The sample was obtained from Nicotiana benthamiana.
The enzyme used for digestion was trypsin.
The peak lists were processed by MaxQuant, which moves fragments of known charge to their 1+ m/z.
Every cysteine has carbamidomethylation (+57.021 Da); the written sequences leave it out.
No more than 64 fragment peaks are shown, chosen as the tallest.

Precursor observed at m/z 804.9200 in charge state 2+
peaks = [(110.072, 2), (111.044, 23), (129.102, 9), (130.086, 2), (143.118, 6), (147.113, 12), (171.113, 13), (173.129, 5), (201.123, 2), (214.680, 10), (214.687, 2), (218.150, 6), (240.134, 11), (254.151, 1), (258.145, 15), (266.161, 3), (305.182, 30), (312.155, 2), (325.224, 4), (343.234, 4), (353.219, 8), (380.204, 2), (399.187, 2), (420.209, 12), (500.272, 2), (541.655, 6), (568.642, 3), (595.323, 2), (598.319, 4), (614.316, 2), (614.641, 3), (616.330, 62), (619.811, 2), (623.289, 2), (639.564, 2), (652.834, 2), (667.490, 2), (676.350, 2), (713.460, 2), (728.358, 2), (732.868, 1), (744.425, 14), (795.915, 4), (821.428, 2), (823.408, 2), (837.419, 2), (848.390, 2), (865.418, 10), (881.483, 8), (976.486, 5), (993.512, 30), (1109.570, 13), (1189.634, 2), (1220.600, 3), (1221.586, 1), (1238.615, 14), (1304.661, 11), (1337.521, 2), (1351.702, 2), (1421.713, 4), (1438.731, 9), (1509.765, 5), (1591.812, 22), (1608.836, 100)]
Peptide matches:
  VASIENNHKPVDSAK [99%]
Mods: none; Precursor mass error: -0.8 ppm; Matched intensity: 83%; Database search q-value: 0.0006; Measured neutral mass: 1607.825 Da; Residues the ladder does not order: P10-V11
Fragment assignments: 110.072 (imm H), 129.102 (y1-H2O), 130.086 (y1-NH3), 143.118 (a2), 147.113 (y1), 171.113 (b2), 201.123 (y2-NH3), 218.150 (y2), 240.134 (b3-H2O), 258.145 (b3), 266.161 (internal-HK), 305.182 (y3), 312.155 (internal-PVD), 325.224 (internal-KPV), 353.219 (b4-H2O), 380.204 (internal-NHK), 399.187 (internal-PVDS), 420.209 (y4), 500.272 (b5), 595.323 (b11(2+)), 598.319 (y6-H2O), 614.316 (b6), 616.330 (y6), 619.811 (y11(2+)), 652.834 (b12(2+)), 676.350 (y12(2+)), 728.358 (b7), 744.425 (y7), 795.915 (precursor-H2O(2+)), 837.419 (a8), 848.390 (b8-NH3), 865.418 (b8), 881.483 (y8), 976.486 (b9-NH3), 993.512 (b9), 1109.570 (y10), 1189.634 (b11), 1220.600 (y11-H2O), 1221.586 (y11-NH3), 1238.615 (y11), 1304.661 (b12), 1351.702 (y12), 1421.713 (y13-NH3), 1438.731 (y13), 1509.765 (y14), 1608.836 (precursor)